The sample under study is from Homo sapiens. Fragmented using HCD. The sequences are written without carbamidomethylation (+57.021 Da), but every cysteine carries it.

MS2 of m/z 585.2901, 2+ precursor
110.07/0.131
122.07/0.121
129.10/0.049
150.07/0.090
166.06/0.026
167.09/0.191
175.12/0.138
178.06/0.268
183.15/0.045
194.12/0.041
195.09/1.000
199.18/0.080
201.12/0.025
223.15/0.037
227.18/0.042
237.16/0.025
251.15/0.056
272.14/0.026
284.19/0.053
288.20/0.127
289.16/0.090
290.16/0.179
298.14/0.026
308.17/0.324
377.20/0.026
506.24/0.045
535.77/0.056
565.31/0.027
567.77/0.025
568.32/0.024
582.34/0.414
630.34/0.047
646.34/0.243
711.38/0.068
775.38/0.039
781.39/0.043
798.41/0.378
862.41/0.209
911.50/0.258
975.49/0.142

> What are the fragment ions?
imm(H) at 110.07; a2 at 167.09; y1 at 175.12; b2 at 195.09; int. LS at 201.12; int. HL-CO at 223.15; int. HL at 251.15; y2-NH3 at 272.14; y2 at 289.16; b3-H2O at 290.16; b3 at 308.17; b4-H2O at 377.20; b5-H2O at 506.24; y5-CH4SO at 582.34; y5 at 646.34; y6-CH4SO at 711.38; y6 at 775.38; y7-CH4SO at 798.41; y7 at 862.41; y8-CH4SO at 911.50; y8 at 975.49

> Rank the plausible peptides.
GHLSEPLM(+15.99)NR, 0.99

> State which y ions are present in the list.
y1, y2, y5, y6, y7 and y8.

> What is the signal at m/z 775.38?
m/z 775.38 corresponds to y6, i.e. the last 6 residues (EPLMNR), charge 1+.